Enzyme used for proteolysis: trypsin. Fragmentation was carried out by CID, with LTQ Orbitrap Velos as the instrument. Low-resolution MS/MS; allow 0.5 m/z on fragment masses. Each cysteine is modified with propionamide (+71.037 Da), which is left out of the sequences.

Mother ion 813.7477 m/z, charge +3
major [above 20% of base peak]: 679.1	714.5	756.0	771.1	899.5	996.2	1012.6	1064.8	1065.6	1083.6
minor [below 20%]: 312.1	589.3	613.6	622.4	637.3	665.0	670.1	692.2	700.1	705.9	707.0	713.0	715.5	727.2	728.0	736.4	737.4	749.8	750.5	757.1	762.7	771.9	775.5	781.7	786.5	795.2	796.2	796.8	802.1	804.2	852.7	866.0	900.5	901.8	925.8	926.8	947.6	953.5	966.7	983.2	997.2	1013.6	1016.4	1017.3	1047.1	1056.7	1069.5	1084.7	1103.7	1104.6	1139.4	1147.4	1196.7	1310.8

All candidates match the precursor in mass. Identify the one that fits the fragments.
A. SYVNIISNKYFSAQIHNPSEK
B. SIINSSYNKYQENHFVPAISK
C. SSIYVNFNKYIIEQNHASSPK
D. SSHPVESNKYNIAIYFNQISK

D fits best. A count of matched b and y ions gives 2 for A, 6 for B, 5 for C and 23 for D.

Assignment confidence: secure
Interpreted peaks: 1064.8: y18^2, 756.0: y19^3, 899.5: y7, 771.1: b14^2, 1083.6: y9, 714.5: b13^2, 679.1: b12^2, 1012.6: y8, 1103.7: b19^2, 1084.7: y9 13C, 900.5: y7 13C, 736.4: y6, 1013.6: y8 13C, 852.7: b15^2, 670.1: b12-H2O^2, 1047.1: b18^2, 1147.4: b20^2, 589.3: y5, 312.1: b3, 1310.8: y11, 622.4: b11^2, 1196.7: y10, 637.3: b6, 983.2: b17^2